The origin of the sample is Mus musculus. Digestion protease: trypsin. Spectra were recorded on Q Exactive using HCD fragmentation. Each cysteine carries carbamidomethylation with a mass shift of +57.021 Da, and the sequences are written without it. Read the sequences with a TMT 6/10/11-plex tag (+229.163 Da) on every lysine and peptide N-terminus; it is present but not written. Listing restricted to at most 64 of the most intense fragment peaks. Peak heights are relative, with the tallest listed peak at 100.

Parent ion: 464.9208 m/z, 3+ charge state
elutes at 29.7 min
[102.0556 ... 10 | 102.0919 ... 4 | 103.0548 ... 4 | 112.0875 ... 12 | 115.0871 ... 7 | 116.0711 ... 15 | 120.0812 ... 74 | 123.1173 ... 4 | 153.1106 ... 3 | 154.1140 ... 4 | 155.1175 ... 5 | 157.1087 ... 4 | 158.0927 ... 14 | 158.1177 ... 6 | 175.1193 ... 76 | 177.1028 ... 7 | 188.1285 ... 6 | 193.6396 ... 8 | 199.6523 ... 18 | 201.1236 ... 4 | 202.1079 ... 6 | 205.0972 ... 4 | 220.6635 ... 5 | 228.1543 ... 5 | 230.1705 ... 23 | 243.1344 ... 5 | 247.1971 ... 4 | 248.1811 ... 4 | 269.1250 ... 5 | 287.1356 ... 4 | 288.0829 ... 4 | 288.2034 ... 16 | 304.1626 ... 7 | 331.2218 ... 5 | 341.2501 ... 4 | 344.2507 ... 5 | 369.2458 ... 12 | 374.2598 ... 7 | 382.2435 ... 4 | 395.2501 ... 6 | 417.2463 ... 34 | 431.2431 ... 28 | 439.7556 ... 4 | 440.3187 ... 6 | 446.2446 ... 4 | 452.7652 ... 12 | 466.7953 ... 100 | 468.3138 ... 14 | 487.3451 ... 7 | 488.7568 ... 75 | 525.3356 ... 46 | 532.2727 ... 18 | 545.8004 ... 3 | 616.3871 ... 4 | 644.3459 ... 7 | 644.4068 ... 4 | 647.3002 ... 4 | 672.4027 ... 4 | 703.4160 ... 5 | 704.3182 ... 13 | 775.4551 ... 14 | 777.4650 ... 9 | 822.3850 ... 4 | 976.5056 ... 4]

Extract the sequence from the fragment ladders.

Precursor at m/z 464.9208 and 3+, hence neutral mass 1391.741 Da.

y series read C-terminus first; origin at water plus a proton (19.018):
y1 175.1193: +156.1015 = R
y2 304.1626: +129.0433 = E
y3 417.2463: +113.0837 = L/I
y4 532.2727: +115.0264 = D
y5 647.3002: +115.0275 = tentatively D
y6 704.3182: +57.0180 = G
From the last y ion to the intact peptide (MH+): 688.43 = a gap that this step does not resolve

Putting the steps together: [688.43 Da]G[115.0275 Da]DLER. This is not a full sequence. Read L as L or I.

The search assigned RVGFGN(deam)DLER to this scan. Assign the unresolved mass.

- (tmt)-RVGF: calculated 688.422, observed 688.43
- N(deam): calculated 115.027, observed 115.0275
Calculated mass 1391.736 Da; observed 1391.741 Da.

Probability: 0.99
Ion assignments: 175.1193 -> y1 | 304.1626 -> y2 | 417.2463 -> y3 | 532.2727 -> y4 | 647.3002 -> y5 | 704.3182 -> y6 | 193.6396 -> b1^2 | 431.2431 -> b6^2 | 976.5056 -> b7 | 488.7568 -> b7^2 | 157.1087 -> y1-18 | 158.0927 -> y1-17 | 287.1356 -> y2-17 | 468.3138 -> b2-17 | 525.3356 -> b3-17 | 672.4027 -> b4-17 | 177.1028 -> GF-28 internal | 205.0972 -> GF internal | 243.1344 -> LE internal | 288.0829 -> GN(deam)D internal | 102.0556 -> imm E | 112.0875 -> imm R-17 | 120.0812 -> imm F | 230.1705 -> tag ion